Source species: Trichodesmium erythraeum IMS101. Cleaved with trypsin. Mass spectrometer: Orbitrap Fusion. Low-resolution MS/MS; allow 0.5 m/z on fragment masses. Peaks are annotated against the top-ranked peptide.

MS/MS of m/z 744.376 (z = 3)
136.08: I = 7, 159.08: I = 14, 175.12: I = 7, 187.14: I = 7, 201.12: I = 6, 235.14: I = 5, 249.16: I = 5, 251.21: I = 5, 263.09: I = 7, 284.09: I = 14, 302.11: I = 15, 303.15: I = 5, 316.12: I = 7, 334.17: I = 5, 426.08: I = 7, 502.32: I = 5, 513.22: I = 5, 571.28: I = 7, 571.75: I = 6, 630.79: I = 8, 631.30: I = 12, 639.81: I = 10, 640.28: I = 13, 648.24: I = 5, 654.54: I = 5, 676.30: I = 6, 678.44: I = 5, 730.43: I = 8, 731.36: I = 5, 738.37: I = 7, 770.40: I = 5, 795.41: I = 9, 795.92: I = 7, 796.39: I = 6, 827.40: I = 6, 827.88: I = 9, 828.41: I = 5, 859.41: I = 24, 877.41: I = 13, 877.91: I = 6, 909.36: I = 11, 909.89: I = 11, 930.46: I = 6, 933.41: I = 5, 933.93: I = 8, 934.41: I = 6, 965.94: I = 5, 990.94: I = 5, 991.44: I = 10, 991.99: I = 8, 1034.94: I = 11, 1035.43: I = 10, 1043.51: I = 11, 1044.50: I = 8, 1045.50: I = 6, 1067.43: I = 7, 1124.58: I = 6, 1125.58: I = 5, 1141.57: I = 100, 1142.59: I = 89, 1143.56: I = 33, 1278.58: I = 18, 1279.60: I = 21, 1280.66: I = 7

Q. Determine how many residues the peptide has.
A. 19 residues in total.

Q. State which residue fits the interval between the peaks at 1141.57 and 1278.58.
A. gap=137.01; residue=histidine (H); residue mass=137.06

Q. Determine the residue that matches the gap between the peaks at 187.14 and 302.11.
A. Gap of 114.97 observed, consistent with residue mass 115.03 for aspartate (D).

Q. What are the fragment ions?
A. 175.12 -> y(1), 502.32 -> y(4), 730.43 -> y(6), 930.46 -> y(8), 1141.57 -> y(10), 571.28 -> y(10)++, 1278.58 -> y(11), 640.28 -> y(11)++, 827.88 -> y(14)++, 909.36 -> y(15)++, 187.14 -> b(2), 302.11 -> b(3), 1124.58 -> y(10)-NH3, 630.79 -> y(11)-H2O++, 284.09 -> b(3)-H2O, 159.08 -> a(2), 136.08 -> immonium Y, 731.36 -> y(6) 13C, 1125.58 -> y(10)-NH3 13C, 1142.59 -> y(10) 13C

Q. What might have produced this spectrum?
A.
1. VSDLYDM[Oxidation]IHPNSLNNLTIR (confident, 99%)

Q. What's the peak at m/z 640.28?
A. The peak at m/z 640.28 belongs to y(11)++, i.e. the last 11 residues (HPNSLNNLTIR), charge 2+.

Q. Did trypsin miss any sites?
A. Count: 0.